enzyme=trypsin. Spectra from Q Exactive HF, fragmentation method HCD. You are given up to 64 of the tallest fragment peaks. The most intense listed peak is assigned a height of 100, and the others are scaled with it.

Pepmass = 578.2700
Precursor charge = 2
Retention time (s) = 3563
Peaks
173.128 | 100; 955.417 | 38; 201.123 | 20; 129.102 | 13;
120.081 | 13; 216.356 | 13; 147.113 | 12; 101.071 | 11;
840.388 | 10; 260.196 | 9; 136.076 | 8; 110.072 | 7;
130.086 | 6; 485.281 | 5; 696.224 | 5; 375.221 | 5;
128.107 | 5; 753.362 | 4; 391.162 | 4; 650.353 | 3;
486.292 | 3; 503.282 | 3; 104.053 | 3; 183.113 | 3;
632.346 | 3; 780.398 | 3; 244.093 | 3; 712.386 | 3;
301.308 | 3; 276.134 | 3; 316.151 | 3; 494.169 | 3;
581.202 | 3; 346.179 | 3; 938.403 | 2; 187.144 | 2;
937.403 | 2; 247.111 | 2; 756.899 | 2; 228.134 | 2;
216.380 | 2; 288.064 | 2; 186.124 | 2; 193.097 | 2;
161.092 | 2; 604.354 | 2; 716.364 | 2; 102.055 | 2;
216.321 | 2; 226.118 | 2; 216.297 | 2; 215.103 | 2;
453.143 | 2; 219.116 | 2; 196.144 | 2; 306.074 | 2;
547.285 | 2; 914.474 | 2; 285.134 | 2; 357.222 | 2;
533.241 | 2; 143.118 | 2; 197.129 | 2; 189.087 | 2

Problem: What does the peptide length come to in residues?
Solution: Length: 10 residues.

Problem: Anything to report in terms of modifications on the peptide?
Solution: No, nothing to report.

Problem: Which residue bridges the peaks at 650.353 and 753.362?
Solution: Observed difference: 103.009. Matching residue: cysteine (C). Residue mass: 103.009.

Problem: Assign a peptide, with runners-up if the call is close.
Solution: TVDSCFQDLK 99%

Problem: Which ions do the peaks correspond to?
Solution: y1+ at 147.113, y2+ at 260.196, y3+ at 375.221, y4+ at 503.282, y5+ at 650.353, y6+ at 753.362, y7+ at 840.388, y8+ at 955.417, b2+ at 201.123, b3+ at 316.151, y1-H2O+ at 129.102, y1-NH3+ at 130.086, y5-H2O+ at 632.346, y8-H2O+ at 937.403, y8-NH3+ at 938.403, b2-H2O+ at 183.113, a2+ at 173.128, int(VD) at 215.103, int(QD) at 244.093, int(FQ) at 276.134, int(DSC-H2O) at 288.064, int(DSC) at 306.074, int(FQD) at 391.162, int(DSCF) at 453.143, int(CFQD) at 494.169, immonium Q at 101.071, immonium F at 120.081

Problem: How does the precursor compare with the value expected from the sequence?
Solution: The calculated m/z is 578.2712, so the error is -2.0 ppm.

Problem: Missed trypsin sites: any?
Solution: None present.